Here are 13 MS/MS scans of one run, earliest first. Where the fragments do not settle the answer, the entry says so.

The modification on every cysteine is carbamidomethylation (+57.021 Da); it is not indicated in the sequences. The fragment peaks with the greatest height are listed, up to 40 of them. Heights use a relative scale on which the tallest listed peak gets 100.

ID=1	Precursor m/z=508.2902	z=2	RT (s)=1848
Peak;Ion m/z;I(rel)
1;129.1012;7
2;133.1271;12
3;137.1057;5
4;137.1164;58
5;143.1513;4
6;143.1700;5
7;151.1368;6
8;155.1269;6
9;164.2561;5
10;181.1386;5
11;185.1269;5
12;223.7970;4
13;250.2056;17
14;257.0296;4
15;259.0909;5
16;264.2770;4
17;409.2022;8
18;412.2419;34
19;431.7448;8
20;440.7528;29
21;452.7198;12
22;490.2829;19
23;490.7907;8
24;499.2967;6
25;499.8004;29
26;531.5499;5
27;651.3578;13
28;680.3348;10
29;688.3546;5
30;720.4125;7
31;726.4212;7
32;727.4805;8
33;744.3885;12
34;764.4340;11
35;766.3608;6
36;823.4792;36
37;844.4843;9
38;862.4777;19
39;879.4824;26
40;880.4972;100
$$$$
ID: K(+8)DISENK(+8)R(+10) [0.75]
Ion assignments:
mz,ion
185.13,y1
651.36,y5
764.43,y6
879.48,y7

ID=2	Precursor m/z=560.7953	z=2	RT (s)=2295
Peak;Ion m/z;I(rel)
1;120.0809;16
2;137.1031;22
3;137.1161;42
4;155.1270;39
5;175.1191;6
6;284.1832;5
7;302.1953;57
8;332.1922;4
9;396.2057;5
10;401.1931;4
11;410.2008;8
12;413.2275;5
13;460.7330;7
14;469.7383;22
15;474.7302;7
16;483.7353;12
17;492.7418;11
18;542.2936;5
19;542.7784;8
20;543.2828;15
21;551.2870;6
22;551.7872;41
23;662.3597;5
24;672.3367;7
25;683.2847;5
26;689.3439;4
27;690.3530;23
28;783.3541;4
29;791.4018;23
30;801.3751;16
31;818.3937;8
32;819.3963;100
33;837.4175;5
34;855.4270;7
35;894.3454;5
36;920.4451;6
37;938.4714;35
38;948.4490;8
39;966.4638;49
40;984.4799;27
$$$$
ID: K(+8)ER(+10)EEEFK(+8) [0.99]
Ion assignments:
mz,ion
120.08,imm(F)
137.12,y1-18
155.13,y1
284.18,y2-18
302.20,y2
401.19,b6-18^2
410.20,b6^2
413.23,y3-18
474.73,b7-18^2
483.74,b7^2
492.74,y7^2
551.79,p-18^2
662.36,a5
672.34,b5-18
690.35,b5
791.40,a6
819.40,b6
837.42,y6-18
855.43,y6
938.47,a7
948.45,b7-18
966.46,b7
984.48,y7

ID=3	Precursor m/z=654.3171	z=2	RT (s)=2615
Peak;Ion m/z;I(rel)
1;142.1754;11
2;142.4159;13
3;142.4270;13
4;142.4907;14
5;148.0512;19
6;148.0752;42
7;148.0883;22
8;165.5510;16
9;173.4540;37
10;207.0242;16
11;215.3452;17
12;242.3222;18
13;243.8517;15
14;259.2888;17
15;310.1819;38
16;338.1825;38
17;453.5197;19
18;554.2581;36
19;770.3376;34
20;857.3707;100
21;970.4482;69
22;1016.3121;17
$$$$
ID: ISHLSGSGSGDER(+6) [0.90]
Ion assignments:
mz,ion
310.18,y2
338.18,b3
554.26,y11^2
770.34,y8
857.37,y9
970.45,y10

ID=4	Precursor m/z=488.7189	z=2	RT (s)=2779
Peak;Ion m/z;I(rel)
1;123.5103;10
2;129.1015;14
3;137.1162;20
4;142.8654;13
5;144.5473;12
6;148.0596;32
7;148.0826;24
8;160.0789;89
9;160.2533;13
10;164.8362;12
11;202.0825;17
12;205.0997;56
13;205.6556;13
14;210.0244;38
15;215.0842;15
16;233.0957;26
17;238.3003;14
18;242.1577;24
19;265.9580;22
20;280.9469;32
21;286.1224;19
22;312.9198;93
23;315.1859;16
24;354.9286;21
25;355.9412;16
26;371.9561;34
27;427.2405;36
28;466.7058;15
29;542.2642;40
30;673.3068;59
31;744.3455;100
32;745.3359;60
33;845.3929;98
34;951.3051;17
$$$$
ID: MTAMDNASK(+8) [0.99]
Ion assignments:
mz,ion
137.12,y1-18
205.10,a2
215.08,b2-18
233.10,b2
242.16,y2
286.12,b3-18
427.24,y4
542.26,y5
673.31,y6
744.35,y7
845.39,y8

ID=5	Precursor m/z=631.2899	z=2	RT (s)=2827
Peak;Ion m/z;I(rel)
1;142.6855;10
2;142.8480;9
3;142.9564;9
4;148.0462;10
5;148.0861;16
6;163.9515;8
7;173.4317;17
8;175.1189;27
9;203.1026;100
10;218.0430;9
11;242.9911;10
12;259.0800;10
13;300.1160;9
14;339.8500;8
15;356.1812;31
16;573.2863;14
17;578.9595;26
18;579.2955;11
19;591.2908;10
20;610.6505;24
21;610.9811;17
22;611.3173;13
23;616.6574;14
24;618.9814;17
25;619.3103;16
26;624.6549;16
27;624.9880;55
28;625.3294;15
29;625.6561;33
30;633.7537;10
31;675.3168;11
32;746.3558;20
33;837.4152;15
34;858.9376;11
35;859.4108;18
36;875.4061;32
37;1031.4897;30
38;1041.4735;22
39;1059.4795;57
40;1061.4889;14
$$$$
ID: AEGPGR(+6)GDEPSPS [0.60]
Ion assignments:
mz,ion
203.10,y2
746.36,b8
875.41,b9
1031.49,a11
1041.47,b11-18
1059.48,b11
1061.49,y11

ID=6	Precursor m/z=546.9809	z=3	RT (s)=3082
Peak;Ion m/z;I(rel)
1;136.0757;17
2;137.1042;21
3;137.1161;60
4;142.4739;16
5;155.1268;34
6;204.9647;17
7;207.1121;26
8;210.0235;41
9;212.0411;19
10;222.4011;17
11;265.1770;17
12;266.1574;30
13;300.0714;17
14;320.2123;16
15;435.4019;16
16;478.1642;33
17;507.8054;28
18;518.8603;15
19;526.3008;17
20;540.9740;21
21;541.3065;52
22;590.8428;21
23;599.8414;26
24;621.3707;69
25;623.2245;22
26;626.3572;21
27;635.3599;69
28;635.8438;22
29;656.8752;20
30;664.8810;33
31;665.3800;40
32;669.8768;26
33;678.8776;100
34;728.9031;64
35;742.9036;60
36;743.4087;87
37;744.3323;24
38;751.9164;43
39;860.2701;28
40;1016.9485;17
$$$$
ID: R(+10)SPVSTR(+10)PLPSASQK(+8) [0.75]
Ion assignments:
mz,ion
137.12,y1-18
155.13,y1
266.16,y2-17
507.81,b9^2
540.97,p-18^3
541.31,p-17^3
590.84,b11-18^2
599.84,b11^2
626.36,b12-18^2
635.36,b12^2
669.88,b13-18^2
678.88,b13^2
742.90,b14^2
743.41,b14^2 isotope

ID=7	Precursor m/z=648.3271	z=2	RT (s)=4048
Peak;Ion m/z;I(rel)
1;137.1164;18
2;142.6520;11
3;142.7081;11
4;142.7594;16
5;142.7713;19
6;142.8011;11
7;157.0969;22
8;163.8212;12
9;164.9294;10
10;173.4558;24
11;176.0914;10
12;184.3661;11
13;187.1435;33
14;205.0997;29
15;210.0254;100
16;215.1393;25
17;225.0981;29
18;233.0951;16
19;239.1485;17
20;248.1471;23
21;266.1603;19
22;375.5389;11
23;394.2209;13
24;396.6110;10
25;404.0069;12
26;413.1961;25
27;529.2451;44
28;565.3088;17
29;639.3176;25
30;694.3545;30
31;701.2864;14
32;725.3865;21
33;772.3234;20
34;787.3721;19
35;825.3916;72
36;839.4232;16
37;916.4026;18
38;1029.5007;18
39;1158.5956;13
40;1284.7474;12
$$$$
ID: HSEAFEALQQK(+8) [0.75]
Ion assignments:
mz,ion
137.12,y1-18
225.10,b2
266.16,y2-17
394.22,y3-17
639.32,p-18^2
701.29,b6
772.32,b7
1158.60,y10

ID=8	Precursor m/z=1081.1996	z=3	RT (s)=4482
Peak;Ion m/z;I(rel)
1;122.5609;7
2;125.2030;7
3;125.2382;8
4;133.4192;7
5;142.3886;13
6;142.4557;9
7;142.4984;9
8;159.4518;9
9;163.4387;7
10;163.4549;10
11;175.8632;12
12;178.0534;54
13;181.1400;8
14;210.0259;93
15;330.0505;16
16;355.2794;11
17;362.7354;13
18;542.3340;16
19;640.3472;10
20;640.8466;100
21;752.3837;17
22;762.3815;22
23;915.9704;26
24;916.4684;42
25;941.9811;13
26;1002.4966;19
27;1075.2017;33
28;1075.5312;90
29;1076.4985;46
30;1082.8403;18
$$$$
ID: R(+6)PQYSNPPVQGEVMEGADNQGAGEQGR(+6)PVR(+6) [0.60]
Ion assignments:
mz,ion
181.14,y1
362.74,y6^2
640.85,y12^2
752.38,b6
762.38,y15^2
941.98,y18^2
1075.20,p-18^3
1075.53,p-17^3

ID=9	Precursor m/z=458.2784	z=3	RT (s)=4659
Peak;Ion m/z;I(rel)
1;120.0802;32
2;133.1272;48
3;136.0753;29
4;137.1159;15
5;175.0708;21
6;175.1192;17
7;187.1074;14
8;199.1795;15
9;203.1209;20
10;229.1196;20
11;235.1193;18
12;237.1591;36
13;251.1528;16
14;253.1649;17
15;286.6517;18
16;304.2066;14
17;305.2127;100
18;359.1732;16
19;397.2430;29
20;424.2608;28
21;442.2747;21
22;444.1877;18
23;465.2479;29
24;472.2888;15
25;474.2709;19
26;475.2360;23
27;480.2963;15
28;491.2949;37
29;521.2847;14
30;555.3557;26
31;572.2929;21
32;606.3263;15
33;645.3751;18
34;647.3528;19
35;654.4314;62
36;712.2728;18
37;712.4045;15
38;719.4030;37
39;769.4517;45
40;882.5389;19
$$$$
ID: K(+4)QMVIDVLHPGK(+4) [0.99]
Ion assignments:
mz,ion
133.13,y1-18
305.21,y3
359.17,int. QMV
424.26,y4-18
442.27,y4
465.25,int. DVLH
474.27,b4-17
491.29,b4
555.36,y5
654.43,y6
719.40,b6
769.45,y7
882.54,y8

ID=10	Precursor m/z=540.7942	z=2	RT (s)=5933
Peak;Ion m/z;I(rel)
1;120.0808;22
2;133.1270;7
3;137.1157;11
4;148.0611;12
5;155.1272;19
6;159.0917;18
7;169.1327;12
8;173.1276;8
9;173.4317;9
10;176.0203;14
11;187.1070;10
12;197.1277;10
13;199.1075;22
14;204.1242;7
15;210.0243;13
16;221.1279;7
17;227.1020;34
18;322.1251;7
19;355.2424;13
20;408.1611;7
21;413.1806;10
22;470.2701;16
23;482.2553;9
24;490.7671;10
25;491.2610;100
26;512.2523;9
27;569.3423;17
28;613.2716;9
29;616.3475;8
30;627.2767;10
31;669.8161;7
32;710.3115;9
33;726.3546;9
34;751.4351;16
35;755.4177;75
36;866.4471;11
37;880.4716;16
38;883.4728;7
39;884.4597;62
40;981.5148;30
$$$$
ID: VPEWVDTVK(+8) [0.99]
Ion assignments:
mz,ion
137.12,y1-18
155.13,y1
159.09,imm(W)
169.13,a2
197.13,b2
199.11,int. PE-28
227.10,int. PE
355.24,y3
413.18,int. PEW
470.27,y4
482.26,y8-18^2
491.26,y8^2
512.25,b4
569.34,y5
627.28,int. PEWVD
726.35,b6
755.42,y6
866.45,y7-18
884.46,y7
981.51,y8

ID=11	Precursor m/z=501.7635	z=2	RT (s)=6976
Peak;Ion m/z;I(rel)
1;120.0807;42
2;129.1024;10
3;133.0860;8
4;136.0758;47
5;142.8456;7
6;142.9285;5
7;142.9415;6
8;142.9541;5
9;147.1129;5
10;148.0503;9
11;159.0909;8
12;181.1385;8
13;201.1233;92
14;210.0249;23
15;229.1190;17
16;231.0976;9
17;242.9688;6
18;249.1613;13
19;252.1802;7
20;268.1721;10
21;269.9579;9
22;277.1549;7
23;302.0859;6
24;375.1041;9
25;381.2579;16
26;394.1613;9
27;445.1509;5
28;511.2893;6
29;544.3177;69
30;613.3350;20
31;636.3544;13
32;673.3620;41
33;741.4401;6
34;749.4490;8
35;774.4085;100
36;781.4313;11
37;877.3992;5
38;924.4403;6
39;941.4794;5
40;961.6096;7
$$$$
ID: DLTEYLSR(+6) [0.99]
Ion assignments:
mz,ion
136.08,imm(Y)
181.14,y1
201.12,a2
229.12,b2
231.10,int. TE
249.16,int. YL-28
268.17,y2
277.15,int. YL
381.26,y3
394.16,int. TEY
544.32,y4
673.36,y5
774.41,y6

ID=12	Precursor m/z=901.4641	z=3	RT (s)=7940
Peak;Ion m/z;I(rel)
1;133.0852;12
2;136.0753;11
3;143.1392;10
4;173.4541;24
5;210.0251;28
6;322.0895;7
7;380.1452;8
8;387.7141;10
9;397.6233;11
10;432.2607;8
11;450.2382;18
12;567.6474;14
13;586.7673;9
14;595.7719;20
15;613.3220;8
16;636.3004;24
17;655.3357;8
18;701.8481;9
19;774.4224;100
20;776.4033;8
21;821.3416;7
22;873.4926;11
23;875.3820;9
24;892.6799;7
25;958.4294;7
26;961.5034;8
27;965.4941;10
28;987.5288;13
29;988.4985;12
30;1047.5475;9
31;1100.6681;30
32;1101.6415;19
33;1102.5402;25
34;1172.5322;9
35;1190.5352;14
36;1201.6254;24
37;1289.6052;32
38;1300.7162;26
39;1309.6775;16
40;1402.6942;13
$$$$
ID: DR(+6)PQEADGIDSVIVVDNVPQVGPDR(+6) [0.90]
Ion assignments:
mz,ion
387.71,y7^2
450.24,y4
586.77,b11-18^2
595.77,b11^2
636.30,b12-18^2
701.85,b13^2
774.42,y7
873.49,y8
875.38,b8
987.53,y9
988.50,b9
1102.54,y10
1172.53,b11-18
1190.54,b11
1201.63,y11
1289.61,b12
1300.72,y12
1402.69,b13

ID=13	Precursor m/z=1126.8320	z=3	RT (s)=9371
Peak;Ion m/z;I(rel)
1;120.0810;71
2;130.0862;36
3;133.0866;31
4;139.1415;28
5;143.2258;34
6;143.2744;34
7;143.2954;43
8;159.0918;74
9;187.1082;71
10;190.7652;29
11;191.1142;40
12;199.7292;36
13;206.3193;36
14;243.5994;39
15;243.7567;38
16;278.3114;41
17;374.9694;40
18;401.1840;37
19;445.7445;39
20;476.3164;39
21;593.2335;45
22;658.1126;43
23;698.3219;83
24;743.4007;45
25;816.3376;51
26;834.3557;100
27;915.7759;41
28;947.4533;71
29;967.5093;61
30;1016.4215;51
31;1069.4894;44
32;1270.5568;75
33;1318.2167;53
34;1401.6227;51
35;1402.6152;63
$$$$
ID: AEEDEFIILACDGIWDVMSNEELCEYVK at M+1 [0.60]
Ion assignments:
mz,ion
120.08,imm(F)
130.09,y1-17
159.09,imm(W)
401.18,int. WDV
698.32,y5
816.34,b7-18
834.36,b7
947.45,b8
1069.49,y8
1270.56,y10
1401.62,y11
1402.62,y11 isotope

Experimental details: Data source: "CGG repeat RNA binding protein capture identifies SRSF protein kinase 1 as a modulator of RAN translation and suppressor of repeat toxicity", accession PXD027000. Organism(s): Homo sapiens. The study captures proteins bound to CGG repeat RNA inside cells to find regulators of repeat-associated non-AUG (RAN) translation in FXTAS. HEK293T cells were SILAC-labelled, with light cells expressing a PP7-tagged AUG-nLuc control RNA, medium cells a CGG100 repeat RNA and heavy cells a GGGGCC70 repeat RNA. Tagged RNAs were pulled down via FLAG-tagged PP7 coat protein under basal conditions or after thapsigargin-induced stress, in two independent experiments. Sample conditions: strain: HEK293T; material: cells; extract: FLAG pull-down of PP7-tagged RNA. Digestion protease: trypsin. MS/MS on Orbitrap Fusion, fragmentation by HCD.